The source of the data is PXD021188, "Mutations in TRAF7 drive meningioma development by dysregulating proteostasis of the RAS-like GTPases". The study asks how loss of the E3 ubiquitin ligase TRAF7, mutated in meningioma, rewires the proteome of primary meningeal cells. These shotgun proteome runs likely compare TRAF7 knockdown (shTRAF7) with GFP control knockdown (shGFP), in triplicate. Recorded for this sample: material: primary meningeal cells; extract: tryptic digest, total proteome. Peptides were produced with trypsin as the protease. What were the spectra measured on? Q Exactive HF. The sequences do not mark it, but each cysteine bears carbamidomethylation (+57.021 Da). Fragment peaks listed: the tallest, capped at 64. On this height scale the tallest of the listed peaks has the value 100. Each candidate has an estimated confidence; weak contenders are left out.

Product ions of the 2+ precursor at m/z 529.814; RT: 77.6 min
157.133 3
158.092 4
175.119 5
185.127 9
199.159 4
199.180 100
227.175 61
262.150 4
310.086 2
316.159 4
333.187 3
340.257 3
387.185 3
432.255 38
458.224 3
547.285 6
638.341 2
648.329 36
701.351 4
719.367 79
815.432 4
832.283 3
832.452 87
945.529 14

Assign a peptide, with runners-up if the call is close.
ILLATDVASR
Match probability: 85%
Other possibilities: ILIATDVASR, 10%

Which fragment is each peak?
a2+ at 199.18, y8+ at 832.45, y7+ at 719.37, b2+ at 227.18, y4+ at 432.26, y6+ at 648.33, y9+ at 945.53, LA internal at 185.13, y5+ at 547.29, y1+ at 175.12, y7-H2O+ at 701.35, y2+ at 262.15, y3-NH3+ at 316.16, y1-NH3+ at 158.09, y8-NH3+ at 815.43, LA-CO internal at 157.13, y3+ at 333.19, ATDV internal at 387.19, b3+ at 340.26

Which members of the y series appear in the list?
y1, y2, y3, y4, y5, y6, y7, y8 and y9.

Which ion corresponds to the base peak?
That's a2+ at m/z 199.180, in other words the first 2 residues (IL), charge 1+, minus CO.

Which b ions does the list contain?
b2 and b3.